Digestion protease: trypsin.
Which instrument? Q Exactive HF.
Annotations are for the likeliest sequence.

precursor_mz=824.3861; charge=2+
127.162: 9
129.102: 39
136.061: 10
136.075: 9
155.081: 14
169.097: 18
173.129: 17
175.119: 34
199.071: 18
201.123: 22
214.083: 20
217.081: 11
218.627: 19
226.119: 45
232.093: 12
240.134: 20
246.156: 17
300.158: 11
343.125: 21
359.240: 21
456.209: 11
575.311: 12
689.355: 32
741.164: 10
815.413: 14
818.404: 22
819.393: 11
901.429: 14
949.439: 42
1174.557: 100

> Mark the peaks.
a2 = 173.129 | y1 = 175.119 | internal SE-H2O = 199.071 | b2 = 201.123 | internal SGS-H2O = 214.083 | internal SE = 217.081 | internal PQ = 226.119 | internal SGS = 232.093 | b3-H2O = 240.134 | y2 = 246.156 | y3 = 359.240 | b5-H2O = 456.209 | y5 = 575.311 | y6 = 689.355 | y7 = 818.404 | y8 = 949.439 | y10 = 1174.557

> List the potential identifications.
* LSGSEPQMENSELAR	0.99

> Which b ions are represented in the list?
b2.